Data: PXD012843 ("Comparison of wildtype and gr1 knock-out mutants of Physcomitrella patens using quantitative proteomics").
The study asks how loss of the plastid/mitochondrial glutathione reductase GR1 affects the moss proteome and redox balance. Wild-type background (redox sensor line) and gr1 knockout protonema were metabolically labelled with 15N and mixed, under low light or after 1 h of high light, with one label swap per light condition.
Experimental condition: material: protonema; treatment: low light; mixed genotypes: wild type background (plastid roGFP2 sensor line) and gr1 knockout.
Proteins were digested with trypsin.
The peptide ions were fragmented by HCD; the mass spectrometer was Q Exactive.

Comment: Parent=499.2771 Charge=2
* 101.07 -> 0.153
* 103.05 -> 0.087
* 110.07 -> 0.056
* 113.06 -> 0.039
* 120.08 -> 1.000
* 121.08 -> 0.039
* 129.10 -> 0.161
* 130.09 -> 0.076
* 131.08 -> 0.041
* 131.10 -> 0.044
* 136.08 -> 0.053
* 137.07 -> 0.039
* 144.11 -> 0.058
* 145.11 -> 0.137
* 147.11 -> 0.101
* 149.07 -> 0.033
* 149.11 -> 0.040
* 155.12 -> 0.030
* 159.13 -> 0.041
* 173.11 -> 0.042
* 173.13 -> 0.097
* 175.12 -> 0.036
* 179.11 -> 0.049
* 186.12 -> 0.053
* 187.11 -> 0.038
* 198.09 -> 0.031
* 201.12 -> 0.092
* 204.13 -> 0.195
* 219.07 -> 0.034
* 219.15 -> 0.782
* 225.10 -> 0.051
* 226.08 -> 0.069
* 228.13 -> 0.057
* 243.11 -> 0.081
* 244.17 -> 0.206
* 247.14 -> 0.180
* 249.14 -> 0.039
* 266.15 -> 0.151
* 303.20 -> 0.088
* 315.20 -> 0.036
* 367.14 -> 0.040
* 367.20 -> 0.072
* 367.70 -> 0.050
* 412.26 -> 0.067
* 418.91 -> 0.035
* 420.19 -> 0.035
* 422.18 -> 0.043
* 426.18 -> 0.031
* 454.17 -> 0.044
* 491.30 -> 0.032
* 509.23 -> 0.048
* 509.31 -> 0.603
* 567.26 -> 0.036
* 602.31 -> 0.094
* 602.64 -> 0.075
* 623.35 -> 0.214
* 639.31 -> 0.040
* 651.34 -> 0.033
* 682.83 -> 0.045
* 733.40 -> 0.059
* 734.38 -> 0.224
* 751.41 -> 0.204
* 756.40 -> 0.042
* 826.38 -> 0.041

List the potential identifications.
FVQNPPAPK
How sure: secure
Next best: none

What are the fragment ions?
147.11 is y1+; 244.17 is y2+; 315.20 is y3+; 412.26 is y4+; 509.31 is y5+; 623.35 is y6+; 751.41 is y7+; 247.14 is b2+; 129.10 is y1-H2O+; 130.09 is y1-NH3+; 734.38 is y7-NH3+; 219.15 is a2+; 228.13 is internal-VQ; 243.11 is internal-QN; 266.15 is internal-PPA; 101.07 is Imm-Q; 120.08 is Imm-F

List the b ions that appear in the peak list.
b2.

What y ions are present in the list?
y1, y2, y3, y4, y5, y6 and y7.

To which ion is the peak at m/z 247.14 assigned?
The ion b2+ gives the peak at m/z 247.14; it corresponds to the first 2 residues (FV), charge 1+.